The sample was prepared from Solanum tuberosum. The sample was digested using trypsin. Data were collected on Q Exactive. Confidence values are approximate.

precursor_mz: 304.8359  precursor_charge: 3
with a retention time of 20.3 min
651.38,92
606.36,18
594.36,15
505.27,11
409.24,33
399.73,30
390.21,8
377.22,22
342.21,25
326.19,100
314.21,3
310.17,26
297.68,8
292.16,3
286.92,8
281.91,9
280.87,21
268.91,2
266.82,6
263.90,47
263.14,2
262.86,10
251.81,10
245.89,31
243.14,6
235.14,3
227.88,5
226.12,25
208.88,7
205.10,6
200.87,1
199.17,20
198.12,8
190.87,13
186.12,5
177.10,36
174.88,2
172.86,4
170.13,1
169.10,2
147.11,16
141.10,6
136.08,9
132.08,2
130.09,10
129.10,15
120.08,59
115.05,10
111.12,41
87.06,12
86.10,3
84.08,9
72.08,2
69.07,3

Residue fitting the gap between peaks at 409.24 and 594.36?
Observed difference: 185.12. Matching residue: lysine (K) with carbamidomethylation. Residue mass: 185.12.

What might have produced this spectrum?
* GGFGK(cam)VYK | good, 90%

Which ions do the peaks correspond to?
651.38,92 y5
606.36,18 ?
594.36,15 y4
505.27,11 GK(cam)VY internal
409.24,33 y3
399.73,30 y6++
390.21,8 FGK(cam) internal
377.22,22 ?
342.21,25 GK(cam)V internal
326.19,100 y5++
314.21,3 ?
310.17,26 y2
297.68,8 y4++
292.16,3 y2-H2O
286.92,8 ?
281.91,9 ?
280.87,21 ?
268.91,2 ?
266.82,6 y6+++
263.90,47 ?
263.14,2 VY internal
262.86,10 ?
251.81,10 ?
245.89,31 ?
243.14,6 GK(cam) internal
235.14,3 VY-CO internal
227.88,5 ?
226.12,25 ?
208.88,7 ?
205.10,6 GF internal
200.87,1 ?
199.17,20 ?
198.12,8 ?
190.87,13 ?
186.12,5 ?
177.10,36 GF-CO internal
174.88,2 ?
172.86,4 ?
170.13,1 ?
169.10,2 ?
147.11,16 y1
141.10,6 ?
136.08,9 imm. Y
132.08,2 ?
130.09,10 y1-NH3
129.10,15 y1-H2O
120.08,59 imm. F
115.05,10 b2
111.12,41 ?
87.06,12 a2
86.10,3 ?
84.08,9 imm. K-NH3
72.08,2 imm. V
69.07,3 ?